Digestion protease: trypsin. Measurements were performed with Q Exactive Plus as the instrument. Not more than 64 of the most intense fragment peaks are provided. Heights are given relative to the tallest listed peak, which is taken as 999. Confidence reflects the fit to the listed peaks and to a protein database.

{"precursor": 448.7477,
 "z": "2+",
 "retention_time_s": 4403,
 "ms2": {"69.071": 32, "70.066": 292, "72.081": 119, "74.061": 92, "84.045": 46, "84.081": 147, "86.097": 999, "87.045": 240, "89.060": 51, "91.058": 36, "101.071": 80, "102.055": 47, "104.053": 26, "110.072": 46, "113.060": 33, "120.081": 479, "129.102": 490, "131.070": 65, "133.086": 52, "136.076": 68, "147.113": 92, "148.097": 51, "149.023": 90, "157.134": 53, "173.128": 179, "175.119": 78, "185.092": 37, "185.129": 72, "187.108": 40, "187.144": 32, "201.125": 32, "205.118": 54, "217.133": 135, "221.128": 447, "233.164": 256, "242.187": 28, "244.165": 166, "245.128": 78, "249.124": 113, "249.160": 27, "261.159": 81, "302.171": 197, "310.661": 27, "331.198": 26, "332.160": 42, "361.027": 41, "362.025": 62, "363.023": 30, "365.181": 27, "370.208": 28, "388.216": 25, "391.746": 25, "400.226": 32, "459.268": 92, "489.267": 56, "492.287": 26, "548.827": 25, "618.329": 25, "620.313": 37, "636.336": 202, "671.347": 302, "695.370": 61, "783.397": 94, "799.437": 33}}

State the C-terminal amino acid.
It is lysine (K).

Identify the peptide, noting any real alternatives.
IFFTGSPK - 99%

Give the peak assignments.
Imm-P: 70.07
Imm-T: 74.06
Imm-K-17: 84.08
Imm-L/I: 86.10
Imm-F: 120.08
y1-18: 129.10
y1: 147.11
a2: 233.16
y2: 244.17
b2: 261.16
y3: 331.20
y4-18: 370.21
y4: 388.22
y5: 489.27
y6-18: 618.33
y6: 636.34
y7: 783.40

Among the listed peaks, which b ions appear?
b2.